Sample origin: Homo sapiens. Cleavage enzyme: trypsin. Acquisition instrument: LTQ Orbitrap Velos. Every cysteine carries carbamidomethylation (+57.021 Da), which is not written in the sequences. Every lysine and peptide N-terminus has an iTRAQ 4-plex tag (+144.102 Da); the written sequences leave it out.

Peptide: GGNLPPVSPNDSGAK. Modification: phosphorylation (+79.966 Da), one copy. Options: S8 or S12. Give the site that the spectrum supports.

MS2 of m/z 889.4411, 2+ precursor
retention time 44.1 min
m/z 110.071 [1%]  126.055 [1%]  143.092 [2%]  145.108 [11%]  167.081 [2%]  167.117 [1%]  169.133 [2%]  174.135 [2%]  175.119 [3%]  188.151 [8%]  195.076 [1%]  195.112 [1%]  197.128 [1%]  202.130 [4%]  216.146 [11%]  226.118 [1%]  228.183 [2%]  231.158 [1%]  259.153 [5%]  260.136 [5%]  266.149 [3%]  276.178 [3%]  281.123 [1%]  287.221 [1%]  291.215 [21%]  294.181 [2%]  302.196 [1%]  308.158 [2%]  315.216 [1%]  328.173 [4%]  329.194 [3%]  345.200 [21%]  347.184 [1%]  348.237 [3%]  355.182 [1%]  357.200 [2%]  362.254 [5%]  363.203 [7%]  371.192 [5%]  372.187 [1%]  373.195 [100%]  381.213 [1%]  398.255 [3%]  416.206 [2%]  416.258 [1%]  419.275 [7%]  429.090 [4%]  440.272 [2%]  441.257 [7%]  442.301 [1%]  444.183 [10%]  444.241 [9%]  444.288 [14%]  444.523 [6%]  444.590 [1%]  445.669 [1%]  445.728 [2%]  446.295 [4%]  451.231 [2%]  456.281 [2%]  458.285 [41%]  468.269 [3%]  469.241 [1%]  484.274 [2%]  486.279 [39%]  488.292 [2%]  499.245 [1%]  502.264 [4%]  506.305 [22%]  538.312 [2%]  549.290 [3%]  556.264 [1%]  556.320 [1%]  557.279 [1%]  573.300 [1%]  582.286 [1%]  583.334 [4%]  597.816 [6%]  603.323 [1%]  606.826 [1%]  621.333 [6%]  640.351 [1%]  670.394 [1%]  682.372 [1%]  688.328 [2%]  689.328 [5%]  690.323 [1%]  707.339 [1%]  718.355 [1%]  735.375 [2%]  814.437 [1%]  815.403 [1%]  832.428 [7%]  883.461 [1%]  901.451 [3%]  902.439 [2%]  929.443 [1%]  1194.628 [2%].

S8 is the modified position, so the peptide reads GGNLPPVS[Phospho]PNDSGAK. The ions y4 at 506.305, y5 at 621.333 and y7 at 832.428 fit S8 and not S12.

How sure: very high
Peak labels: cleaved tag = 145.108, int PP-CO = 167.117, int PV-CO = 169.133, a1 = 174.135, int PP = 195.112, int PV = 197.128, b1 = 202.130, a2 = 231.158, b2 = 259.153, y1 = 291.215, int PPV = 294.181, a3 = 345.200, b3-H2O = 355.182, y2 = 362.254, b3 = 373.195, y3 = 419.275, y8-H3PO4++ = 451.231, a4 = 458.285, b4-H2O = 468.269, b4 = 486.279, y4-H2O = 488.292, y4 = 506.305, y10-H3PO4++ = 549.290, b5 = 583.334, y11-H3PO4++ = 597.816, y5-H2O = 603.323, y5 = 621.333, y6-NH3 = 718.355, y6 = 735.375, y7-NH3 = 815.403, y7 = 832.428, y8-H3PO4 = 901.451, y11-H3PO4 = 1194.628